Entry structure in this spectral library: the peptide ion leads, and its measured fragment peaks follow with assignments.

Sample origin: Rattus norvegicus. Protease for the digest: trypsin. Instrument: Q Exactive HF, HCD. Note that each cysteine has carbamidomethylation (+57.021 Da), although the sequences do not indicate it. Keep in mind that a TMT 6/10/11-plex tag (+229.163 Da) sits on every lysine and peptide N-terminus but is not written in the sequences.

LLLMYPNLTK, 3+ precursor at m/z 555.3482
104.053 6 <imm M>
119.049 5
120.081 19
136.076 92 <imm Y>
159.092 36
212.104 17 <internal PN>
216.943 9
216.969 14
230.171 22 <intact tag>
237.168 17
343.255 13 <b1>
376.277 48 <y1>
442.324 6
456.341 14 <b2>
457.296 5
473.330 100
475.343 6
477.324 33 <y2>
523.343 6
569.424 33 <b3>
571.363 11
586.417 9
590.407 13 <y3>
624.393 6
642.407 8
700.465 38 <b4>
702.458 5
704.457 10 <y4>
711.425 14
716.405 6
729.435 29
784.482 5 <y5-NH3>
801.508 12 <y5>
814.478 6
863.530 13 <b5>
887.516 5
897.503 9
915.514 17
926.548 6
1078.586 9 <y7-NH3>
ID confidence: 99%

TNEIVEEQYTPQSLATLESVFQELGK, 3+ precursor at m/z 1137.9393
136.076 10 <imm Y>
226.119 31 <internal PQ>
230.170 7 <intact tag>
258.109 6 <internal EQ>
295.140 25 <internal PQS-H2O>
313.151 23 <internal PQS>
376.276 30 <y1>
408.224 23
426.236 10 <internal PQSL>
433.298 84 <y2>
497.272 14 <internal PQSLA>
522.773 6
546.382 40 <y3>
574.305 10 <b3>
580.310 24
598.320 10 <internal PQSLAT>
668.335 10
675.425 37 <y4>
687.389 23 <b4>
718.860 15
786.458 43 <b5>
803.483 29 <y5>
822.428 6
840.444 6
874.931 6
915.502 31 <b6>
950.552 73 <y6>
1044.543 25 <b7>
1049.622 19 <y7>
1139.628 8
1172.601 36 <b8>
1265.695 35 <y9>
1335.665 37 <b9>
1378.777 12 <y10>
1392.691 10
1418.704 17 <b10-H2O>
1436.713 100 <b10>
1479.826 17 <y11>
1550.866 14 <y12>
1976.094 6 <y16>
ID confidence: 99%

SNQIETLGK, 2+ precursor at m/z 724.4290
110.072 13
203.103 14
216.903 9
230.171 53 <intact tag>
248.181 100
317.202 11 <b1>
376.276 22 <y1>
433.297 24 <y2>
448.791 9
462.792 9
520.302 99
546.382 11 <y3>
559.305 18 <b3>
565.860 9
576.844 34
626.379 31
647.435 16 <y4>
661.375 11
672.390 17 <b4>
683.426 9
706.409 23
715.425 16 <precursor-H2O^2>
715.921 33 <precursor-NH3^2>
776.476 22 <y5>
801.433 17 <b5>
805.473 20
889.557 10 <y6>
902.469 9
918.556 22
961.569 19
962.070 26
1006.582 9
1007.092 12
1015.560 11 <b7>
1017.627 15 <y7>
1130.721 9
1131.676 10
1218.690 10
1289.733 18
1290.724 37
ID confidence: 99%

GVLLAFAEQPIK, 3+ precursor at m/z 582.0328
101.072 10 <imm Q>
102.056 8 <imm E>
120.081 100 <imm F>
136.076 10
166.053 8
175.120 9
183.150 9
199.108 8
201.087 11 <internal AE>
230.171 35 <intact tag>
240.098 8
263.107 45
293.711 17 <y3^2>
329.240 14
342.238 6
343.254 10
348.735 7
360.199 6
376.276 70 <y1>
447.315 15
463.309 6
489.361 23 <y2>
499.344 15 <b3>
577.356 8
586.414 82 <y3>
612.430 29 <b4>
673.376 6
683.468 68 <b5>
697.448 11 <y4-NH3>
704.402 13
707.343 6
714.457 9
793.941 7
794.938 8
796.453 6
830.537 22 <b6>
867.519 9
900.527 9
901.566 14 <b7>
1030.617 7 <b8>
ID confidence: 98%